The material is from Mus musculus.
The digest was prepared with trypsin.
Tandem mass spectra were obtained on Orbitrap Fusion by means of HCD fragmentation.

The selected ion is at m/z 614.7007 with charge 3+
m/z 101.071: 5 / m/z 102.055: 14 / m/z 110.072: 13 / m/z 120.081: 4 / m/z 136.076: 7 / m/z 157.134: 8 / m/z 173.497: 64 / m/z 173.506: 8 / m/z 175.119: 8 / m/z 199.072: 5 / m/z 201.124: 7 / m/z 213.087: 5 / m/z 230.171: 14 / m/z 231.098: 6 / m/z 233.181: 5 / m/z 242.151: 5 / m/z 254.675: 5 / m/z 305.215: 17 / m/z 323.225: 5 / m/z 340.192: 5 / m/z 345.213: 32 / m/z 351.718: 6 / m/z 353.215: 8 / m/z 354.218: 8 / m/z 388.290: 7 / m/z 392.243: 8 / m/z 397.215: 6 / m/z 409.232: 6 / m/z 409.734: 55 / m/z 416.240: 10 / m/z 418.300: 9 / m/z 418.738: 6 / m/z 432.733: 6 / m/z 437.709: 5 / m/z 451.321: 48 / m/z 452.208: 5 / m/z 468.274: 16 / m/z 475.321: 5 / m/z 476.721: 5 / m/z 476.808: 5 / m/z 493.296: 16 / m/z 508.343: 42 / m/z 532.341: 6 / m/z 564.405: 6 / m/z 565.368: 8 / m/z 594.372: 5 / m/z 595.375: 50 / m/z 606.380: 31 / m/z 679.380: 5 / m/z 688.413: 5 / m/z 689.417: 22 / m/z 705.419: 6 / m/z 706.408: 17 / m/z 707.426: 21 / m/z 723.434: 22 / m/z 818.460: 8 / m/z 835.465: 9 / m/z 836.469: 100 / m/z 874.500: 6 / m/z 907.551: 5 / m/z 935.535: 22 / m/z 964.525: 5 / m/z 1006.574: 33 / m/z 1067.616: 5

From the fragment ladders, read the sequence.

With m/z 614.7007 and charge 3+, the precursor has a neutral mass of 1841.080 Da.

y series read C-terminus first; origin at water plus a proton (19.018):
y1 451.321: +432.303 = K(+304.21)
y2 508.343: +57.022 = G
y3 595.375: +87.032 = S
y4 723.434: +128.059 = Q
y6 907.551: +184.117 = a gap consistent with A + L/I
Last y ion to MH+: 934.54 = residues left unassigned

b series, reading in from the N-terminus, initial value a proton (1.007):
b1 392.243: +391.236 = S with the terminal +304.21
b2 493.296: +101.053 = T
b3 606.380: +113.084 = L/I
b4 707.426: +101.046 = T
b5 836.469: +129.043 = E
b6 935.535: +99.066 = V
b7 1006.574: +71.039 = A

Across the two ladders, b 1006.574 to the complement of y 723.434: 113.09 = L/I

The peptide in the match is [+304.2071]-STITEVALQSGK[+304.2071], at 1841.076 Da by calculation. The masses do not tell L from I, so that choice is not read from the ladders.

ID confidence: 0.99
What each peak is: 101.071 Q immonium, 102.055 E immonium, 213.087 int(TE-18), 231.098 int(TE), 242.151 int(LQ), 254.675 y2^2, 305.215 cleaved tag, 353.215 y4-18^2, 392.243 b1, 451.321 y1, 493.296 b2, 508.343 y2, 595.375 y3, 606.380 b3, 689.417 b4-18, 705.419 y4-18, 706.408 y4-17, 707.426 b4, 723.434 y4, 818.460 b5-18, 836.469 b5, 907.551 y6, 935.535 b6, 1006.574 b7